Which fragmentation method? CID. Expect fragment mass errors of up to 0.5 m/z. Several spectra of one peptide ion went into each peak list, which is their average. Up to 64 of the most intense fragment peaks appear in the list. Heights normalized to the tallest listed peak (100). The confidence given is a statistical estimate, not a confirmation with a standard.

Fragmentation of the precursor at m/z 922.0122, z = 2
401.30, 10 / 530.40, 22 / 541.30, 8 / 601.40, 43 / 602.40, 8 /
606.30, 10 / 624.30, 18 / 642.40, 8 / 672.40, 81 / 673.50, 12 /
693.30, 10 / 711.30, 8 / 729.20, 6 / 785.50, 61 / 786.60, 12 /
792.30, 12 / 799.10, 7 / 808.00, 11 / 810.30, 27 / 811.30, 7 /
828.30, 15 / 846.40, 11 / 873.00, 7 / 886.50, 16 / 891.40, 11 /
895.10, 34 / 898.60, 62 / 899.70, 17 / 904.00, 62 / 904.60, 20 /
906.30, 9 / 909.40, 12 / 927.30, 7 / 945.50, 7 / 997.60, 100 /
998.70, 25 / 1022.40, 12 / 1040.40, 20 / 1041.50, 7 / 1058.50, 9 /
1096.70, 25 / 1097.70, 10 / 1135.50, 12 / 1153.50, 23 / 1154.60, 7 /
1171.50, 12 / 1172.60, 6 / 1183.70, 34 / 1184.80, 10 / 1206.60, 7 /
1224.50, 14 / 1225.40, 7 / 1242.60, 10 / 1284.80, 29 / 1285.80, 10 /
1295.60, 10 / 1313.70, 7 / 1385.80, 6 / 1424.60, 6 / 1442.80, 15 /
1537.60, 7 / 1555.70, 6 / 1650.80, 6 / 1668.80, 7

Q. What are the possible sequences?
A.
1. EVGDGTTSVVIIAAELLR | 99%

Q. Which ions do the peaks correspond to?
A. 401.30: y3, 530.40: y4, 541.30: b6-H2O, 601.40: y5, 602.40: y5 13C, 642.40: b7-H2O, 672.40: y6, 673.50: y6 13C, 729.20: b8-H2O, 785.50: y7, 786.60: y7 13C, 799.10: y16-H2O(2+), 808.00: y16(2+), 828.30: b9-H2O, 846.40: b9, 898.60: y8, 899.70: y8 13C, 945.50: b10, 997.60: y9, 998.70: y9 13C, 1058.50: b11, 1096.70: y10, 1097.70: y10 13C, 1171.50: b12, 1172.60: b12 13C, 1183.70: y11, 1184.80: y11 13C, 1242.60: b13, 1284.80: y12, 1285.80: y12 13C, 1295.60: b14-H2O, 1313.70: b14, 1385.80: y13, 1424.60: b15-H2O, 1442.80: y14 or b15, 1555.70: b16, 1650.80: b17-H2O, 1668.80: b17